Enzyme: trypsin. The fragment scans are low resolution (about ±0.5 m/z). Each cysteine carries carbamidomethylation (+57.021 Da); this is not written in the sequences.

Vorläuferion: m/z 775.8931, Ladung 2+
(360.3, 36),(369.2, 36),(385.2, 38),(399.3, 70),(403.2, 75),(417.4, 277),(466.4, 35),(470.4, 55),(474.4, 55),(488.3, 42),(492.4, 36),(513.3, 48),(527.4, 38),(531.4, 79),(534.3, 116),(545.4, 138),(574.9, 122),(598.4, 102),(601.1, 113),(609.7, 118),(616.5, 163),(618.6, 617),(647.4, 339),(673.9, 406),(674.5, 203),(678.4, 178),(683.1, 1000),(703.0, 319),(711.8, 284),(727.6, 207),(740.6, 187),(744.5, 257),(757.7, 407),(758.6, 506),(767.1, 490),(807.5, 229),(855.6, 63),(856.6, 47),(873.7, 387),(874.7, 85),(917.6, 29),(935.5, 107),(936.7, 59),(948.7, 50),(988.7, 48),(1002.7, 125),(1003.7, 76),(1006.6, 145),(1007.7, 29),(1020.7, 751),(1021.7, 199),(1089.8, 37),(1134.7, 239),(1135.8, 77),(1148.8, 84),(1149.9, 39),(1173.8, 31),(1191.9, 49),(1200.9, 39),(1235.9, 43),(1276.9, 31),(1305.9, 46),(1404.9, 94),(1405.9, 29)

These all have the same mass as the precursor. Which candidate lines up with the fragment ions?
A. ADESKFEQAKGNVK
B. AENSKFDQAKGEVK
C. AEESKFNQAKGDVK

A

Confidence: 99%
Assigned peaks: y12²⁺ (683.1), y9 (1020.7), y11²⁺ (618.6), p-H2O²⁺ (767.1), y12-H2O²⁺ (673.9), y8 (873.7), b13²⁺ (703.0), y4 (417.4), y7 (744.5), b10 (1134.7), b7 (807.5), y7-NH3 (727.6), y9 iso1 (1021.7), y13²⁺ (740.6), b6 (678.4), y6 (616.5), b9 (1006.6), y5 (545.4), y9-H2O (1002.7), y10²⁺ (574.9), b8 (935.5), b13 (1404.9), y8 iso1 (874.7), y10 (1148.8), b5 (531.4), b10 iso1 (1135.8), b4 (403.2), y4-H2O (399.3), y8-H2O (855.6), b8 iso1 (936.7), b5-H2O (513.3), y11 (1235.9), y10 iso1 (1149.9), b4-H2O (385.2), y5-H2O (527.4), y3 (360.3), b11-H2O (1173.8), b8-H2O (917.6), b9 iso1 (1007.7), b13 iso1 (1405.9)